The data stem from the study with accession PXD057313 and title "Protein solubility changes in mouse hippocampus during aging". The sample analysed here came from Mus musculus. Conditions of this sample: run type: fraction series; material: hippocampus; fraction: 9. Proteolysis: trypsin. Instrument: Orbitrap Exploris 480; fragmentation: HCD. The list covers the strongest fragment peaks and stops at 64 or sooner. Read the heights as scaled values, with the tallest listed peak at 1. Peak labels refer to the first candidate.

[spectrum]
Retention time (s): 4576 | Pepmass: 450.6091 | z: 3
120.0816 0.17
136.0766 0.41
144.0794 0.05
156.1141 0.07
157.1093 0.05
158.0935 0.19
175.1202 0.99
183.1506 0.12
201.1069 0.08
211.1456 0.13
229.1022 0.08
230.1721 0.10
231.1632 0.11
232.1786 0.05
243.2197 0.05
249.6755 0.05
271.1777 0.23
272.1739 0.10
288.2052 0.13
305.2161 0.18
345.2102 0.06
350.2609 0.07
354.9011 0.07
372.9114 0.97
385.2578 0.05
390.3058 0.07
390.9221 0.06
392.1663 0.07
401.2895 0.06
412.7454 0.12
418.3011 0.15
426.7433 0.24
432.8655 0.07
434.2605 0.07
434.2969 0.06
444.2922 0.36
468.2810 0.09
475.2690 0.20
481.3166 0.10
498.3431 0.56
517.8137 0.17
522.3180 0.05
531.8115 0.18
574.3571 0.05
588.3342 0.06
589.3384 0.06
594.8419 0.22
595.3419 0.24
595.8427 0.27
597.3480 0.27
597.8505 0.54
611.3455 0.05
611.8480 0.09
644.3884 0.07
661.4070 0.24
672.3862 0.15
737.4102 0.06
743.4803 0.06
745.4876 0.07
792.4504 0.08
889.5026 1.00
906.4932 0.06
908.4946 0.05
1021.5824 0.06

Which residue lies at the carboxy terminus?
R (arginine).

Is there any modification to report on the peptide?
Yes, it is modified: a TMTpro tag on the N-terminus.

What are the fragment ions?
Y immonium = 136.08; y1-H2O+ = 157.11; y1-NH3+ = 158.09; y1+ = 175.12; internal PI-CO = 183.15; internal PM-CO = 201.11; internal PI = 211.15; internal PM = 229.10; b1++ = 231.16; y4++ = 249.68; y2-NH3+ = 271.18; y2+ = 288.21; tag ion = 305.22; b3++ = 345.21; internal PMY = 392.17; y3+ = 401.29; b4++ = 426.74; b5++ = 475.27; y4-NH3+ = 481.32; y4+ = 498.34; b6++ = 531.81; y5+ = 661.41; b3-NH3+ = 672.39; y6+ = 792.45; y7+ = 889.50

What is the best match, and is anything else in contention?
  [TMTpro]-RPMYPILR, probability 0.99

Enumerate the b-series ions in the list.
b1, b3, b4, b5 and b6.